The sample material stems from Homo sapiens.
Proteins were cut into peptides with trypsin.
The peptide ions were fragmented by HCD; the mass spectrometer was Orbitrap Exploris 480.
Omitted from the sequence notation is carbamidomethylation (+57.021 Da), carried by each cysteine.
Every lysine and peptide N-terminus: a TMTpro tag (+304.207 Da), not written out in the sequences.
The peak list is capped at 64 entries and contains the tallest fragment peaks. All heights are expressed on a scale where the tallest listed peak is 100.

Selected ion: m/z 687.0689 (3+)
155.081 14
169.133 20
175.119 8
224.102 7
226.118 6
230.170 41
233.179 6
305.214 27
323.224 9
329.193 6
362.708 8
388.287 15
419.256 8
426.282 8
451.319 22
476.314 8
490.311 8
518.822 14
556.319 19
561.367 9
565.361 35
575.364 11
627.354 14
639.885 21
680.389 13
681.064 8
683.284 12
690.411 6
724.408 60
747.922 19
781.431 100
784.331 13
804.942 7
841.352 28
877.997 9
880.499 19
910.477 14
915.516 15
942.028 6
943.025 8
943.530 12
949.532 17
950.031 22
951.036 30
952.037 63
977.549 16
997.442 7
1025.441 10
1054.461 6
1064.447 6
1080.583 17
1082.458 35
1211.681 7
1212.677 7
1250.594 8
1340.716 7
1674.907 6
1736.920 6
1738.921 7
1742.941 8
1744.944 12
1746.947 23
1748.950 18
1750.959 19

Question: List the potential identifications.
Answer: NKQGLETDNK
How sure: 99%

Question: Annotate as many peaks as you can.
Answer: 305.214: whole tag, 419.256: b1, 426.282: b2++, 451.319: y1, 490.311: b3++, 518.822: b4++, 565.361: y2, 575.364: b5++, 639.885: b6++, 680.389: y3, 681.064: p-H2O+++, 690.411: b7++, 747.922: b8++, 781.431: y4, 804.942: b9++, 910.477: y5, 1080.583: y7

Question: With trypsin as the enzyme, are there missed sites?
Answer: Count: 1. Location: after K2.

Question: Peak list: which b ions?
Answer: b1, b2, b3, b4, b5, b6, b7, b8 and b9.